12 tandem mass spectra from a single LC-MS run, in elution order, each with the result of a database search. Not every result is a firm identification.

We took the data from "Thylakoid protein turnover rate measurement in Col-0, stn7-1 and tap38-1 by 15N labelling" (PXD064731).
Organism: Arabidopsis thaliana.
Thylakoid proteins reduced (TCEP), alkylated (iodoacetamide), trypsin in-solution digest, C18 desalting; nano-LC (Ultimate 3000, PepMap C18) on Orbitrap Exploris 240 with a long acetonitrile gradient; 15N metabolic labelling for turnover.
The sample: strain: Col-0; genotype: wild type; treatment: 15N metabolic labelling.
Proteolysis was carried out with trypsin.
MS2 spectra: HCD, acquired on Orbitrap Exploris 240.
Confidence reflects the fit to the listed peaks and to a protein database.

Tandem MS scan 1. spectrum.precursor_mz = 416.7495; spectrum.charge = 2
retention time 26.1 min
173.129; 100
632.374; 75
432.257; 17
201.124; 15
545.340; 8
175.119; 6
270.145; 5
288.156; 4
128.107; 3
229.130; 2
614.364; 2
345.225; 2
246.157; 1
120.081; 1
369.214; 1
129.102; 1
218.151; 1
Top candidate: SISISVAR
ID confidence: probable
Cleavages seen: 6 of 7
Fragment assignments:
173.129; 100 [a2]
632.374; 75 [y6]
432.257; 17 [y4]
201.124; 15 [b2]
545.340; 8 [y5]
175.119; 6 [y1]
270.145; 5 [b3-H2O]
288.156; 4 [b3]
128.107; 3 [?]
229.130; 2 [y2-NH3]
614.364; 2 [y6-H2O]
345.225; 2 [y3]
246.157; 1 [y2]
120.081; 1 [?]
369.214; 1 [?]
129.102; 1 [?]
218.151; 1 [?]

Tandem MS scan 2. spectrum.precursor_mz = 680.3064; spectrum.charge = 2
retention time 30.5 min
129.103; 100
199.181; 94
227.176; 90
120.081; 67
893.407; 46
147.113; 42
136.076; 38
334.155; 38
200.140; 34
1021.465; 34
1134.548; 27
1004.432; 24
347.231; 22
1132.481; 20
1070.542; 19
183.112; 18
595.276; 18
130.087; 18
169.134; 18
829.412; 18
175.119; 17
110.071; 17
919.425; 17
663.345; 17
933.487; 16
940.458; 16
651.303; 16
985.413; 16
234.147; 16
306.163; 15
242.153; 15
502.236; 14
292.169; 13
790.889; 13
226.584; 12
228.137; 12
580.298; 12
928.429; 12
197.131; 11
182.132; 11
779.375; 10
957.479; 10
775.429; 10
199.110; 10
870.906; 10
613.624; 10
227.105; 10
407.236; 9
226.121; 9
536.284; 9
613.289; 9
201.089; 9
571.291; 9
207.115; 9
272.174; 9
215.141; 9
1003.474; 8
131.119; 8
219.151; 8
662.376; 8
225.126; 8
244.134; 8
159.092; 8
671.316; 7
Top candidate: QVFGSFDC(cam)ASNK
ID confidence: uncertain
Fragment assignments:
129.103; 100 [y1-H2O]
199.181; 94 [?]
227.176; 90 [?]
120.081; 67 [imm F]
893.407; 46 [?]
147.113; 42 [y1]
136.076; 38 [?]
334.155; 38 [?]
200.140; 34 [a2]
1021.465; 34 [?]
1134.548; 27 [?]
1004.432; 24 [?]
347.231; 22 [?]
1132.481; 20 [y10]
1070.542; 19 [?]
183.112; 18 [?]
595.276; 18 [?]
130.087; 18 [y1-NH3]
169.134; 18 [?]
829.412; 18 [?]
175.119; 17 [?]
110.071; 17 [?]
919.425; 17 [?]
663.345; 17 [?]
933.487; 16 [?]
940.458; 16 [?]
651.303; 16 [?]
985.413; 16 [y9]
234.147; 16 [?]
306.163; 15 [?]
242.153; 15 [?]
502.236; 14 [b5-NH3]
292.169; 13 [?]
790.889; 13 [?]
226.584; 12 [?]
228.137; 12 [b2]
580.298; 12 [?]
928.429; 12 [?]
197.131; 11 [?]
182.132; 11 [?]
779.375; 10 [?]
957.479; 10 [?]
775.429; 10 [?]
199.110; 10 [?]
870.906; 10 [?]
613.624; 10 [?]
227.105; 10 [?]
407.236; 9 [?]
226.121; 9 [?]
536.284; 9 [?]
613.289; 9 [?]
201.089; 9 [?]
571.291; 9 [?]
207.115; 9 [?]
272.174; 9 [?]
215.141; 9 [?]
1003.474; 8 [?]
131.119; 8 [?]
219.151; 8 [?]
662.376; 8 [?]
225.126; 8 [?]
244.134; 8 [y2-NH3]
159.092; 8 [?]
671.316; 7 [?]

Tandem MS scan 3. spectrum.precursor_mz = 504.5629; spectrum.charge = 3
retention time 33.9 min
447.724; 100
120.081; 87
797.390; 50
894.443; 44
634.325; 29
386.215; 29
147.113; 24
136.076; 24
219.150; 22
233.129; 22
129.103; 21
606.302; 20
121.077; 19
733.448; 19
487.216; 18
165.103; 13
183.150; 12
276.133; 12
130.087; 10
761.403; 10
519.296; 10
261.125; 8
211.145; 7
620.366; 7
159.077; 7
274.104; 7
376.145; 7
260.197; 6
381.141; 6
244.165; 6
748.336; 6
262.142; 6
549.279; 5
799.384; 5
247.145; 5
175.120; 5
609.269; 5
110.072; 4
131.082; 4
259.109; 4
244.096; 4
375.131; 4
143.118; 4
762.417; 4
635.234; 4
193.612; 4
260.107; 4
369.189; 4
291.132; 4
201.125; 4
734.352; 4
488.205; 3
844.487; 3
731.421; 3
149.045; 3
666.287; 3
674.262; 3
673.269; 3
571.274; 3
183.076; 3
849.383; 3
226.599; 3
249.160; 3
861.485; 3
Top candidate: unknown
Seems to contain ions of: IPYDMQLK, charge 2, m/z 504.27; its peaks: 147.11 (y1), 211.15 (b2), 260.20 (y2), 519.30 (y4), 634.33 (y5), 748.34 (b6), 797.39 (y6), 894.44 (y7)

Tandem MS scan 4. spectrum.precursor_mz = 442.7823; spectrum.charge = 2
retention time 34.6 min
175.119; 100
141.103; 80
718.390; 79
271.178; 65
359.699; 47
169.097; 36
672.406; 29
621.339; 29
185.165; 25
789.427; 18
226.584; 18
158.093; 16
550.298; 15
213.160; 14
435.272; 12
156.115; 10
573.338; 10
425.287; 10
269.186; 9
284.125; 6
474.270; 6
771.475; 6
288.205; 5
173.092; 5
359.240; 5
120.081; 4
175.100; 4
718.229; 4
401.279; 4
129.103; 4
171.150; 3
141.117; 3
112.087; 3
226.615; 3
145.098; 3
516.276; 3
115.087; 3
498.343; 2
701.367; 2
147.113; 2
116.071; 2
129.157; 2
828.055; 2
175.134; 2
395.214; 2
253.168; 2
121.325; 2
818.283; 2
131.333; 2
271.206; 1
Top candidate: IVVVDAIR
ID confidence: secure
Cleavages seen: 7 of 7
Fragment assignments:
175.119; 100 [y1]
141.103; 80 [?]
718.390; 79 [?]
271.178; 65 [y2-NH3]
359.699; 47 [?]
169.097; 36 [?]
672.406; 29 [y6]
621.339; 29 [?]
185.165; 25 [a2]
789.427; 18 [?]
226.584; 18 [?]
158.093; 16 [y1-NH3]
550.298; 15 [?]
213.160; 14 [b2]
435.272; 12 [?]
156.115; 10 [?]
573.338; 10 [y5]
425.287; 10 [?]
269.186; 9 [?]
284.125; 6 [?]
474.270; 6 [y4]
771.475; 6 [y7]
288.205; 5 [y2]
173.092; 5 [?]
359.240; 5 [y3]
120.081; 4 [?]
175.100; 4 [?]
718.229; 4 [?]
401.279; 4 [?]
129.103; 4 [?]
171.150; 3 [?]
141.117; 3 [?]
112.087; 3 [imm R-NH3]
226.615; 3 [?]
145.098; 3 [?]
516.276; 3 [?]
115.087; 3 [?]
498.343; 2 [?]
701.367; 2 [?]
147.113; 2 [?]
116.071; 2 [?]
129.157; 2 [?]
828.055; 2 [?]
175.134; 2 [?]
395.214; 2 [?]
253.168; 2 [?]
121.325; 2 [?]
818.283; 2 [?]
131.333; 2 [?]
271.206; 1 [?]

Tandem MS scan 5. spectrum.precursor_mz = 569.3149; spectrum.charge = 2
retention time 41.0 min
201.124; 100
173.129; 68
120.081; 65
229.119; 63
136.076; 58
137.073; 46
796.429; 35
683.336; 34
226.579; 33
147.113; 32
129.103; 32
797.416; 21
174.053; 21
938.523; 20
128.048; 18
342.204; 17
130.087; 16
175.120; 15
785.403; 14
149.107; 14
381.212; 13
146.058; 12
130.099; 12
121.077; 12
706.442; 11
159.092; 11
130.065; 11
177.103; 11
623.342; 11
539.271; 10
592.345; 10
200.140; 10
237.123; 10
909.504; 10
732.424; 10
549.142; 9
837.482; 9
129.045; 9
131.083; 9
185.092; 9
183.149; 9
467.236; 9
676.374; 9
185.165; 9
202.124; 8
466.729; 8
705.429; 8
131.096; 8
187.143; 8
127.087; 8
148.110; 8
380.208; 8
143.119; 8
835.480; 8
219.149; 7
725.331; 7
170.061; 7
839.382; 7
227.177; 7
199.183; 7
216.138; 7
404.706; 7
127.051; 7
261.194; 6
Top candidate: DLILGYSTQK
ID confidence: favoured
Fragment assignments:
201.124; 100 [a2]
173.129; 68 [?]
120.081; 65 [?]
229.119; 63 [b2]
136.076; 58 [imm Y]
137.073; 46 [?]
796.429; 35 [y7]
683.336; 34 [y6]
226.579; 33 [?]
147.113; 32 [y1]
129.103; 32 [y1-H2O]
797.416; 21 [?]
174.053; 21 [?]
938.523; 20 [?]
128.048; 18 [?]
342.204; 17 [b3]
130.087; 16 [y1-NH3]
175.120; 15 [?]
785.403; 14 [?]
149.107; 14 [?]
381.212; 13 [?]
146.058; 12 [?]
130.099; 12 [?]
121.077; 12 [?]
706.442; 11 [?]
159.092; 11 [?]
130.065; 11 [?]
177.103; 11 [?]
623.342; 11 [?]
539.271; 10 [?]
592.345; 10 [?]
200.140; 10 [?]
237.123; 10 [?]
909.504; 10 [y8]
732.424; 10 [?]
549.142; 9 [?]
837.482; 9 [?]
129.045; 9 [?]
131.083; 9 [?]
185.092; 9 [?]
183.149; 9 [?]
467.236; 9 [?]
676.374; 9 [?]
185.165; 9 [?]
202.124; 8 [?]
466.729; 8 [?]
705.429; 8 [?]
131.096; 8 [?]
187.143; 8 [?]
127.087; 8 [?]
148.110; 8 [?]
380.208; 8 [?]
143.119; 8 [?]
835.480; 8 [?]
219.149; 7 [?]
725.331; 7 [?]
170.061; 7 [?]
839.382; 7 [?]
227.177; 7 [?]
199.183; 7 [?]
216.138; 7 [?]
404.706; 7 [?]
127.051; 7 [?]
261.194; 6 [?]

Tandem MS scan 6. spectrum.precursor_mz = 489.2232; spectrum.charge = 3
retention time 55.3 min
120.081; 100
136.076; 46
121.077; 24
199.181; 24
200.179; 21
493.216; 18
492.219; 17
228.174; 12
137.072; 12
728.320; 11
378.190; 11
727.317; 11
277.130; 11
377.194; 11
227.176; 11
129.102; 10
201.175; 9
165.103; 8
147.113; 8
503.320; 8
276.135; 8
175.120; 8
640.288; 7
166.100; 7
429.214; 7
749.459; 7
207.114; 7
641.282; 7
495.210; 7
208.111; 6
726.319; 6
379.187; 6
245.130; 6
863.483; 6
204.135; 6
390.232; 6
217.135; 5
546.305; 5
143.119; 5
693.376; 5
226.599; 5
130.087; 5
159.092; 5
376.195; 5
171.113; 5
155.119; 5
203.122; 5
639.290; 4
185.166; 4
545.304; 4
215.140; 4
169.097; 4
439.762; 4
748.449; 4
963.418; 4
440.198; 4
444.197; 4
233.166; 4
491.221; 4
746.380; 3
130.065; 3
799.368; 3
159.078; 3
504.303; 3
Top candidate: none found

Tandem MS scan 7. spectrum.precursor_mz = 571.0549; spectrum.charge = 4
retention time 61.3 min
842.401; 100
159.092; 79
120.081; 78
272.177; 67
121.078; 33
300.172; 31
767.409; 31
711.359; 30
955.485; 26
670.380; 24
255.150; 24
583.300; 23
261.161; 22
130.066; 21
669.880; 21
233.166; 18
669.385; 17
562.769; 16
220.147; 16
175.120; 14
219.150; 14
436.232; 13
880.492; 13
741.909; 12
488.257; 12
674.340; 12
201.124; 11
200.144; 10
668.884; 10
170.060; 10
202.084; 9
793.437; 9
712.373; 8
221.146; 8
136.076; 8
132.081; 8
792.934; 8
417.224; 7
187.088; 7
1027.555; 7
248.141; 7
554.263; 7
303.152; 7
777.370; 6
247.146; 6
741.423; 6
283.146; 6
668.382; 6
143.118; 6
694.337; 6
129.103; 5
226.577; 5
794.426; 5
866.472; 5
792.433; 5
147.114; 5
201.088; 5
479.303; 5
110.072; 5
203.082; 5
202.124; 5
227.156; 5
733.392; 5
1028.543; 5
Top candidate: unassigned
Seems to contain ions of: WLMQFGGFR, charge 2, m/z 571.28; its peaks: 175.12 (y1), 300.17 (b2), 436.23 (y4), 583.30 (y5), 711.36 (y6), 842.40 (y7), 955.49 (y8)

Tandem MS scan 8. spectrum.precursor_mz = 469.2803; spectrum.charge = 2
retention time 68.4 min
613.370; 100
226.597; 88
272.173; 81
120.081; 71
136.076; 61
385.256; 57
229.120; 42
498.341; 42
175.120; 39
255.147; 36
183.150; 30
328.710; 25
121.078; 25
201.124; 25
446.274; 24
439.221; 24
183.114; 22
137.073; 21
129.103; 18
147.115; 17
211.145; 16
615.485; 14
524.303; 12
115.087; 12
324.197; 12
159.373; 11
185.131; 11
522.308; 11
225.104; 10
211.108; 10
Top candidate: not identified

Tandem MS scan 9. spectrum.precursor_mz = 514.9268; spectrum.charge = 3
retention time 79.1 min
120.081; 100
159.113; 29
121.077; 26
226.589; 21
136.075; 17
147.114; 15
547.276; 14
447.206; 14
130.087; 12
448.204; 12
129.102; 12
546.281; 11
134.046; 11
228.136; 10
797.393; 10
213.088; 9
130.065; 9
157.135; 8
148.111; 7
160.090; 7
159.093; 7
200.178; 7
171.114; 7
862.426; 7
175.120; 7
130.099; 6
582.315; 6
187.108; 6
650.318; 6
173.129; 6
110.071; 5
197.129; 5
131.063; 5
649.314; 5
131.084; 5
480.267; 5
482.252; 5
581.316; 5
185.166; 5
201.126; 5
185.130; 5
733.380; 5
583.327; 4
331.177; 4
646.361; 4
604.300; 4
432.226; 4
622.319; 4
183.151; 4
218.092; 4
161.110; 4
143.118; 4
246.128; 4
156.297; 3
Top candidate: none found

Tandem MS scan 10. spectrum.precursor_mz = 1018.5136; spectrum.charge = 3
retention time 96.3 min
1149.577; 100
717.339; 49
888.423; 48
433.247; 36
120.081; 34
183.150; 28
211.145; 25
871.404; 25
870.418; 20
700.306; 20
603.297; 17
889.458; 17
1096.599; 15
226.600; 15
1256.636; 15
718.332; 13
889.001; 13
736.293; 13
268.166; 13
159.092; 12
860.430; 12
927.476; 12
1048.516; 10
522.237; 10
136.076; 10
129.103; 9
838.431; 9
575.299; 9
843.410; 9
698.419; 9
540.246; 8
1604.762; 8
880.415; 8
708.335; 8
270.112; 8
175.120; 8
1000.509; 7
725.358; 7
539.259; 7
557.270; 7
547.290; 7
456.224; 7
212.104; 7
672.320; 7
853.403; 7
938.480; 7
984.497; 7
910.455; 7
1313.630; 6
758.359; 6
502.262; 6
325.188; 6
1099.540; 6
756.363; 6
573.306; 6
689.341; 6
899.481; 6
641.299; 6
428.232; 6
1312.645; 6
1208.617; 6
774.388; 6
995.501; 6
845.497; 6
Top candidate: no confident match

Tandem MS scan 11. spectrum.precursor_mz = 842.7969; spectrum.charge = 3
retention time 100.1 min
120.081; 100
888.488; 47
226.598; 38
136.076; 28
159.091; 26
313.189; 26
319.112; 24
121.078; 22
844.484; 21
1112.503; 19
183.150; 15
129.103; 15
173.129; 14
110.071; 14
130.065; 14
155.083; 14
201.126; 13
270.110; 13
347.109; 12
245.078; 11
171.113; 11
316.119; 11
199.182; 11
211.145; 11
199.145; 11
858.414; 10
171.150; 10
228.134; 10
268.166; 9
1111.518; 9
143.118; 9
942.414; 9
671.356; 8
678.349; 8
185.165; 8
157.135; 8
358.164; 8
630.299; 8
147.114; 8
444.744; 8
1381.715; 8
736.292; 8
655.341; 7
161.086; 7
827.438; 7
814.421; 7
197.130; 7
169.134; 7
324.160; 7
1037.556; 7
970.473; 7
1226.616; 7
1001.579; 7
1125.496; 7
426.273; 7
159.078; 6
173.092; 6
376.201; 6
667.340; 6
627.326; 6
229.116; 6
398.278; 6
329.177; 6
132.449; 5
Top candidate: VVNIPNSMTVLDELLPISIEMAK
ID confidence: probable
Cleavages seen: 7 of 22
Fragment assignments:
120.081; 100 [?]
888.488; 47 [y8]
226.598; 38 [?]
136.076; 28 [?]
159.091; 26 [?]
313.189; 26 [b3]
319.112; 24 [?]
121.078; 22 [?]
844.484; 21 [?]
1112.503; 19 [?]
183.150; 15 [?]
129.103; 15 [y1-H2O]
173.129; 14 [?]
110.071; 14 [?]
130.065; 14 [?]
155.083; 14 [?]
201.126; 13 [y2-NH3]
270.110; 13 [?]
347.109; 12 [?]
245.078; 11 [?]
171.113; 11 [?]
316.119; 11 [?]
199.182; 11 [?]
211.145; 11 [?]
199.145; 11 [b2]
858.414; 10 [?]
171.150; 10 [a2]
228.134; 10 [?]
268.166; 9 [?]
1111.518; 9 [?]
143.118; 9 [?]
942.414; 9 [?]
671.356; 8 [y12-NH3^2+]
678.349; 8 [y6]
185.165; 8 [?]
157.135; 8 [?]
358.164; 8 [?]
630.299; 8 [?]
147.114; 8 [y1]
444.744; 8 [y8^2+]
1381.715; 8 [?]
736.292; 8 [?]
655.341; 7 [?]
161.086; 7 [?]
827.438; 7 [?]
814.421; 7 [?]
197.130; 7 [?]
169.134; 7 [?]
324.160; 7 [?]
1037.556; 7 [b10-H2O]
970.473; 7 [?]
1226.616; 7 [?]
1001.579; 7 [y9]
1125.496; 7 [?]
426.273; 7 [b4]
159.078; 6 [?]
173.092; 6 [?]
376.201; 6 [?]
667.340; 6 [?]
627.326; 6 [?]
229.116; 6 [?]
398.278; 6 [a4]
329.177; 6 [?]
132.449; 5 [?]

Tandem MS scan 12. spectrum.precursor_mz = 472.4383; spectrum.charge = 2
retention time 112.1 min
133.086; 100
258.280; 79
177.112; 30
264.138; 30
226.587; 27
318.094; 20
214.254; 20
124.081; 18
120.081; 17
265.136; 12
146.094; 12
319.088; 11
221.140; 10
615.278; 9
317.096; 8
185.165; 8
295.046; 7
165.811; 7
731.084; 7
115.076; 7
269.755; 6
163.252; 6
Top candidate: unassigned